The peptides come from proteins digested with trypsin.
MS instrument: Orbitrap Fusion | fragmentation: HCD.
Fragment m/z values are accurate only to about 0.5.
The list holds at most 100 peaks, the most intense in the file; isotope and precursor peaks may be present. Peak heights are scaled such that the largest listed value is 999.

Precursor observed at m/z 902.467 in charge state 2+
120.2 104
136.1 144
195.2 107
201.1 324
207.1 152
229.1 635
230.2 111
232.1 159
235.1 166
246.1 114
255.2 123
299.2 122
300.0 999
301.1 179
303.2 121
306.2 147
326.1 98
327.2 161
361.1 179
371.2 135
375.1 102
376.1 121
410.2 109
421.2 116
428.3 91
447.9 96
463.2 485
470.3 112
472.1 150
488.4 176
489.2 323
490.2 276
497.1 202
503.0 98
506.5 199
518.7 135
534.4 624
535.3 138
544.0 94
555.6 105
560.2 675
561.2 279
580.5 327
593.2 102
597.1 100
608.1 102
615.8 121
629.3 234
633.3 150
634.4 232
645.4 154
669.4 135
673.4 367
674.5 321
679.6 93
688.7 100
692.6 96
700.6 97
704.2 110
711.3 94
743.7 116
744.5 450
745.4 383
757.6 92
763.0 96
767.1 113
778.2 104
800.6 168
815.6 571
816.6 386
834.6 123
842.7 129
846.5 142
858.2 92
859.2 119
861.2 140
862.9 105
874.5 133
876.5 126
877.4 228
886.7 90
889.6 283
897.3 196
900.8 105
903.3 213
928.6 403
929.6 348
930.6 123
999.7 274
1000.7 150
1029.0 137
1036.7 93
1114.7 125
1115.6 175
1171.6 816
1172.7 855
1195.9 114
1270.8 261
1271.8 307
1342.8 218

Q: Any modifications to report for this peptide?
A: No.

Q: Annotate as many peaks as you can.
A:
y2 232.1
y3 361.1
y4 489.2
y5 560.2
y6 673.4
y7 744.5
y8 815.6
y9 928.6
y10 999.7
y11 1114.7
y12 1171.6
y13 1270.8
b2 229.1
b4 463.2
b5 534.4
b6 633.3
b9 876.5
a2 201.1
immonium Y 136.1
b5+i 535.3
y5+i 561.2
y8+i 816.6
y10+i 1000.7

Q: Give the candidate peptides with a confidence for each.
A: DLAYAVGDALAALAQEGR (99%)